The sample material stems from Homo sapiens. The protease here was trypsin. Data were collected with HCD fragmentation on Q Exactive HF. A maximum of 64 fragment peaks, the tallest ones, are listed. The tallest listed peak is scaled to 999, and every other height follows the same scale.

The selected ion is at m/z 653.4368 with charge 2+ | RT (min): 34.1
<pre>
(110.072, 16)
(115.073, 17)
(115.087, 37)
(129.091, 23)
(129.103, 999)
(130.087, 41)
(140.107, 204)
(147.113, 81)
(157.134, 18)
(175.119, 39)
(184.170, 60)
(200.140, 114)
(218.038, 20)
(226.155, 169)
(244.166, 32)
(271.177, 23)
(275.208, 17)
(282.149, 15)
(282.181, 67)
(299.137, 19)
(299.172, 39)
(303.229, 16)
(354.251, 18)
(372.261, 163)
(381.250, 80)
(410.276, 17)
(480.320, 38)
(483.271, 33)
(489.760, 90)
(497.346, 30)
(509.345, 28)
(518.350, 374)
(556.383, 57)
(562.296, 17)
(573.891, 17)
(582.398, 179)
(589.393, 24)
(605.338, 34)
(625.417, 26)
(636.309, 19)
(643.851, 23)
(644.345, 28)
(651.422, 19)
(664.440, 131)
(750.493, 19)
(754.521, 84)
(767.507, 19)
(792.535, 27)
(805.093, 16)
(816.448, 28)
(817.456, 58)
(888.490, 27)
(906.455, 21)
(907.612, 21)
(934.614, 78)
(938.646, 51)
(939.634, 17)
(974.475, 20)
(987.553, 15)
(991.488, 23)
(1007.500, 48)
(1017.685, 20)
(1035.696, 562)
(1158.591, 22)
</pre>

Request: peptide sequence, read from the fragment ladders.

Precursor neutral mass is 1304.859 Da (m/z 653.4368, charge state 2+).

With water plus a proton (19.018) as the starting point, the y ladder from the C-terminus reads:
y1 147.113: +128.095 = K
y2 275.208: +128.095 = K
y3 372.261: +97.053 = P
y(n) 556.383: +184.122 = a gap (could be A + L/I, in either order)
y(n) 754.521: +198.138 = a mass that would fit V + V
y(n) 938.646: +184.125 = a gap (could be A + L/I, in either order)
y(n) 1035.696: +97.050 = P
From the last y ion to the intact peptide (MH+): 270.17 = a stretch that the mass alone does not identify

b series, N-terminal residue first, counted from a proton (1.007):
b(n) 271.177: +270.170 = a stretch that the mass alone does not identify
b(n) 651.422: +380.245 = a stretch that the mass alone does not identify
b(n) 750.493: +99.071 = V
b(n) 934.614: +184.121 = a gap (could be A + L/I, in either order)
Going from the last b ion to the whole peptide (MH+ minus water): 353.24 = a stretch that the mass alone does not identify

From b 651.422, y 754.521 and the neutral mass: 99.07 = V

Together the steps give <270.170>P<184.125>VV<184.121>PKK, with each open stretch written as its mass.

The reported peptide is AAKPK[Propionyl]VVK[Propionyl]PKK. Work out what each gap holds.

AAK weighs 270.169, for the gap of 270.170.
K[Propionyl] weighs 184.121, for the gap of 184.125.
K[Propionyl] weighs 184.121, for the gap of 184.121.
The whole peptide comes to 1304.854 Da, against 1304.859 measured.

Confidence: high
Fragment matches:
- 115.09: a2
- 129.10: y1-H2O
- 130.09: y1-NH3
- 147.11: y1
- 271.18: b3
- 275.21: y2
- 354.25: y3-H2O
- 372.26: y3
- 381.25: internal PK[Propionyl]V
- 410.28: internal KPK[Propionyl]
- 480.32: internal PK[Propionyl]VV
- 509.35: internal KPK[Propionyl]V
- 518.35: y8++
- 556.38: y4
- 573.89: y9-NH3++
- 582.40: y9++
- 651.42: b6
- 664.44: internal PK[Propionyl]VVK[Propionyl]
- 750.49: b7
- 754.52: y6
- 934.61: b8
- 938.65: y7
- 1035.70: y8